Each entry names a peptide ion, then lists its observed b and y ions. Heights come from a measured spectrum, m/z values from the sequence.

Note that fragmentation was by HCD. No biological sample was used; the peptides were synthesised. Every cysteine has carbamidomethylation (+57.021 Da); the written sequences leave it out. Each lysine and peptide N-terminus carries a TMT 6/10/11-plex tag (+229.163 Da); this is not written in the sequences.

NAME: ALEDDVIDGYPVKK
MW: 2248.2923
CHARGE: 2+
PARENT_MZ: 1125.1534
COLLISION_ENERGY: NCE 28
301.207 <150> b1 | 376.276 <250> y1 | 414.291 <120> b2 | 543.334 <160> b3 | 632.887 <40> y7++ | 658.361 <430> b4 | 733.534 <170> y2 | 738.963 <170> y9++ | 773.388 <519> b5 | 796.477 <140> y10++
872.456 <250> b6 | 929.655 <629> y4 | 937.519 <140> b13++ | 975.053 <60> y13++ | 985.540 <180> b7 | 1100.567 <929> b8 | 1149.740 <999> y6 | 1157.589 <80> b9 | 1264.767 <100> y7 | 1320.652 <210> b10
1377.851 <60> y8 | 1476.919 <60> y9
END

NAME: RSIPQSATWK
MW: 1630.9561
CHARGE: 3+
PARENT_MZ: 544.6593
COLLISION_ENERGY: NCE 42
193.639 <120> b1++ | 237.155 <230> b2++ | 281.681 <40> y2++ | 293.697 <100> b3++ | 342.224 <250> b4++ | 376.276 <999> y1 | 386.271 <110> b1 | 406.253 <480> b5++ | 449.769 <430> b6++ | 473.303 <130> b2
485.288 <170> b7++ | 535.811 <100> b8++ | 562.355 <709> y2 | 586.387 <160> b3 | 663.403 <500> y3 | 683.440 <40> b4 | 734.440 <180> y4 | 811.499 <90> b5 | 821.472 <210> y5 | 898.531 <50> b6
949.530 <30> y6 | 969.568 <30> b7 | 1046.583 <40> y7 | 1070.616 <40> b8
END

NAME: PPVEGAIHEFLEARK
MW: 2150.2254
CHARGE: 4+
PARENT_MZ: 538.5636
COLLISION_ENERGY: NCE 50
178.130 <40> y2+++ | 266.692 <20> y2++ | 302.211 <320> y3++ | 327.223 <400> b1 | 366.732 <10> y4++ | 376.276 <609> y1 | 420.242 <20> y8+++ | 423.274 <40> y5++ | 424.276 <90> b2 | 496.808 <220> y6++
515.798 <20> b8++ | 523.344 <739> b3 | 532.377 <20> y2 | 561.329 <260> y7++ | 580.319 <10> b9++ | 603.414 <110> y3 | 629.859 <130> y8++ | 652.387 <569> b4 | 686.401 <20> y9++ | 709.408 <999> b5
732.457 <50> y4 | 780.445 <609> b6 | 845.541 <50> y5 | 893.529 <200> b7 | 992.609 <90> y6 | 1121.652 <100> y7
END

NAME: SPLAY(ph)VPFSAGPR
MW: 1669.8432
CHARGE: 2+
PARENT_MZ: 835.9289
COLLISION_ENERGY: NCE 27
175.119 <30> y1 | 272.172 <70> y2 | 317.202 <999> b1 | 329.193 <150> y3 | 400.230 <90> y4 | 414.255 <20> b2 | 487.262 <250> y5 | 527.339 <160> b3 | 598.376 <90> b4 | 677.831 <190> y12++
731.383 <210> y7 | 830.452 <60> y8 | 841.406 <60> b5 | 940.474 <200> b6 | 1073.482 <40> y9 | 1144.519 <120> y10 | 1184.595 <100> b8 | 1257.603 <30> y11 | 1342.665 <30> b10 | 1354.656 <460> y12
1399.686 <30> b11 | 1496.739 <10> b12
END